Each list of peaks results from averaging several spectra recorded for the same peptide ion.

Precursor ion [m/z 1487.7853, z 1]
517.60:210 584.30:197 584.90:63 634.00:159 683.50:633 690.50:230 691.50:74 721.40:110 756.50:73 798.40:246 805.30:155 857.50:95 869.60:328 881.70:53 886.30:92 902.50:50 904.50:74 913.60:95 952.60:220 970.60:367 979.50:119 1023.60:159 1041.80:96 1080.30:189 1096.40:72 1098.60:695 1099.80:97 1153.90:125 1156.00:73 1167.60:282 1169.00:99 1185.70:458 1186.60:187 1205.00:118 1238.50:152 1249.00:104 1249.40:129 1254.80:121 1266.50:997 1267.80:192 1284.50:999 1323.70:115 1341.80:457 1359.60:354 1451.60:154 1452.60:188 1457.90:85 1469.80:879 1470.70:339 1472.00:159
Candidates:
1. GIIYHVDATQSVGK	0.99
Modifications: none
Backbone bonds with an ion: 9 of 13
From protein: Cysteine desulfurase IscS (iscS, P0A6B7)
Location: 174-187
Peak labels:
517.60 210 none
584.30 197 b5
584.90 63 none
634.00 159 none
683.50 633 b6
690.50 230 y7
691.50 74 y7 iso1
721.40 110 none
756.50 73 none
798.40 246 b7
805.30 155 y8
857.50 95 none
869.60 328 b8
881.70 53 none
886.30 92 none
902.50 50 none
904.50 74 y9
913.60 95 none
952.60 220 b9-H2O
970.60 367 b9
979.50 119 none
1023.60 159 y10-H2O
1041.80 96 y10
1080.30 189 none
1096.40 72 none
1098.60 695 b10
1099.80 97 none
1153.90 125 none
1156.00 73 none
1167.60 282 b11-H2O
1169.00 99 none
1185.70 458 b11
1186.60 187 b11 iso1
1205.00 118 none
1238.50 152 none
1249.00 104 none
1249.40 129 none
1254.80 121 none
1266.50 997 b12-H2O
1267.80 192 none
1284.50 999 none
1323.70 115 b13-H2O
1341.80 457 b13
1359.60 354 none
1451.60 154 none
1452.60 188 none
1457.90 85 none
1469.80 879 prec-H2O
1470.70 339 none
1472.00 159 none

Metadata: The sample derives from Escherichia coli. Note that fragmentation was by CID. MS2 resolution: low (0.5 m/z tolerance).